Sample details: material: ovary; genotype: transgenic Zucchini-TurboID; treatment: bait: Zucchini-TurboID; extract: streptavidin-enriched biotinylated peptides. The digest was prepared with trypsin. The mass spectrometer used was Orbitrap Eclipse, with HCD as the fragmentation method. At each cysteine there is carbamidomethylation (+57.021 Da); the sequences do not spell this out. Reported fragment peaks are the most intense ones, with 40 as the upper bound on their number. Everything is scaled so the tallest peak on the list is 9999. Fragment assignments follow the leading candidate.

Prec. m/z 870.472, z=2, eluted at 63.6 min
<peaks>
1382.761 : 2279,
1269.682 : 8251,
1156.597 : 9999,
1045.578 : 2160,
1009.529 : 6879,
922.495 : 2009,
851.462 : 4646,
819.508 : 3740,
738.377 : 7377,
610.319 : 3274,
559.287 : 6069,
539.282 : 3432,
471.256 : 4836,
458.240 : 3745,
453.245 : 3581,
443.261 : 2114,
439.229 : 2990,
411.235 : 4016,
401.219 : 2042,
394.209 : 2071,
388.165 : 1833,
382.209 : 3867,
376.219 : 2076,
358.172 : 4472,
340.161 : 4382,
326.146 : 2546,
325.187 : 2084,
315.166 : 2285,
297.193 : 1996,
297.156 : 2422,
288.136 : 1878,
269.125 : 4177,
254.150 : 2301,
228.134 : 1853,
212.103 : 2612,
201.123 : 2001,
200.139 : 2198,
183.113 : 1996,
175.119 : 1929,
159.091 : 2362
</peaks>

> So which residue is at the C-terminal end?
That is lysine (K).

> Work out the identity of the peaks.
1156.597 [y12] | 1269.682 [y13] | 738.377 [y8] | 1009.529 [y11] | 471.256 [b6] | 851.462 [y9] | 358.172 [b5] | 340.161 [b5-H2O] | 269.125 [b4-H2O] | 453.245 [b6-H2O] | 539.282 [y5] | 610.319 [y6] | 1382.761 [y14] | 200.139 [y2-H2O] | 443.261 [a6] | 376.219 [y4] | 922.495 [y10] | 201.123 [y2-NH3]

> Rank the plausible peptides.
GAASAIIFSALGAAYGTAK
Est. probability: 0.99
Alternative assignments: none close

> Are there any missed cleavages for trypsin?
Missed cleavages: none.

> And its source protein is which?
V-type proton ATPase 16 kDa proteolipid subunit c (Vha16-1, P23380), residues 20 to 38 (other genes whose proteins hold it: 3).

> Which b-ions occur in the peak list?
b5 and b6.